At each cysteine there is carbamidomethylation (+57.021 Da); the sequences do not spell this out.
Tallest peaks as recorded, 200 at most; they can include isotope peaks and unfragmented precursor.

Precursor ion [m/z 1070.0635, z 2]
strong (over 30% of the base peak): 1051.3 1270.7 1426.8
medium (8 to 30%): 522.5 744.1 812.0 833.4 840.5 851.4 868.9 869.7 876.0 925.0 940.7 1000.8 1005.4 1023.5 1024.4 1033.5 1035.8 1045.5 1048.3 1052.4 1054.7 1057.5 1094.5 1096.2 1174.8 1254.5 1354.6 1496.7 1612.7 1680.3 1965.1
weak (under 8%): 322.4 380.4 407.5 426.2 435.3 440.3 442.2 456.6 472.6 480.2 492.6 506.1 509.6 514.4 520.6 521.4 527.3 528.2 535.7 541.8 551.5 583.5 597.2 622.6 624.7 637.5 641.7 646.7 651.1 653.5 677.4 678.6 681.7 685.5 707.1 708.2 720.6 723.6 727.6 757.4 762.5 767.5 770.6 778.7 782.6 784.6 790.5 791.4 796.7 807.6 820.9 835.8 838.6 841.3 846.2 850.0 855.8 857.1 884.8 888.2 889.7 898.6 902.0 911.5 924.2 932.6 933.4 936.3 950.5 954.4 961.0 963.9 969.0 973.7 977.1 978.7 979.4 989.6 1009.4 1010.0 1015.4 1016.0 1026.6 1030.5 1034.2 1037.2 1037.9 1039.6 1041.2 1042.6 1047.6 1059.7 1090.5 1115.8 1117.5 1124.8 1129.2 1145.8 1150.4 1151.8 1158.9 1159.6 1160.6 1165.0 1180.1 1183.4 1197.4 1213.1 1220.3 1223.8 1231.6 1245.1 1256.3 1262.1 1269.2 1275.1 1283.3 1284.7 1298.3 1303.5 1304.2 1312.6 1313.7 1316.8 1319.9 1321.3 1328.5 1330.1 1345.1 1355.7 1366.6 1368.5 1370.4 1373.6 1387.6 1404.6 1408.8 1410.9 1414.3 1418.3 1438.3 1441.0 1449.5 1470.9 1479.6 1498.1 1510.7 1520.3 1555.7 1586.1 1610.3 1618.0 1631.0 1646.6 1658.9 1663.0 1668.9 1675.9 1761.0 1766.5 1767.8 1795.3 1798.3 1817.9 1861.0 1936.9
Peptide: DATTAGPVGVPQPQNAISIFR
P(correct): 99%
Modified residues: none
Mass error: +0.2 ppm
Cleavages seen: 10 of 20
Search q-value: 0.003
Measured neutral mass: 2138.112 Da
Interpreted peaks:
* 435.3 = y3
* 442.2 = b5-H2O
* 522.5 = y4
* 812.0 = y15^2
* 840.5 = y16^2
* 851.4 = b10-H2O
* 876.0 = y17^2
* 1045.5 = y9
* 1094.5 = b12
* 1270.7 = y11
* 1408.8 = y13-H2O
* 1426.8 = y13
* 1618.0 = b17
* 1817.9 = b19
* 1965.1 = b20

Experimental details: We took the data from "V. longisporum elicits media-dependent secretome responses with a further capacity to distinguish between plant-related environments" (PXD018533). Sampled organism(s): Verticillium longisporum. Supernatant proteins precipitated with TCA/acetone, separated by 12% SDS-PAGE, lanes cut into ten slices, in-gel trypsin digestion; C18 PepMap nano-LC with LTQ Velos Pro MS/MS; Proteome Discoverer Sequest/Mascot search, spectral counting. The protease here was trypsin. Instrument = LTQ Orbitrap Velos; fragmentation = CID. Expect fragment mass errors of up to 0.5 m/z.